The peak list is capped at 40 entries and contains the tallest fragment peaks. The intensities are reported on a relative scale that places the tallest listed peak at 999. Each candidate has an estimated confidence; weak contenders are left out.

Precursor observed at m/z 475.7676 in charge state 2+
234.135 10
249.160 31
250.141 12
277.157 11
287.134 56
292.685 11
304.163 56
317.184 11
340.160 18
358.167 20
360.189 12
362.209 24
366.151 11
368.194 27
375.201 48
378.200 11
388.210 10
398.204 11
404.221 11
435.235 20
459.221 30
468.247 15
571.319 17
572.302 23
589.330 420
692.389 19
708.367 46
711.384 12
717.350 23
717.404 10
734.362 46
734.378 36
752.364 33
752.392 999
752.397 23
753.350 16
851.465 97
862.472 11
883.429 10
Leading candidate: VVYLTAER (very high, 99%)
Modifications: none | Chemical formula: C43H71N11O13 | Mass error: -2.8 ppm | Cleavages seen: 5 of 7 | Species: Caulobacter vibrioides | Observed mass: 949.521 Da | Stretches of unproven order: L4-T5, E7-R8
Peak labels: 249.160: int(YL-CO), 277.157: int(YL), 287.134: y2-NH3, 304.163: y2, 362.209: b3, 368.194: y6-NH3++, 375.201: y3, 459.221: y4-NH3, 571.319: y5-H2O, 572.302: y5-NH3, 589.330: y5, 734.378: y6-H2O, 752.392: y6, 851.465: y7

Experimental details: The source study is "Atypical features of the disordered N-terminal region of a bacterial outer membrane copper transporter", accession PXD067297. Species of origin: Caulobacter vibrioides NA1000. Experimental condition: strain: NA1000; medium: PYE. Cleavage enzyme: trypsin. The experiment used timsTOF Pro as its mass spectrometer.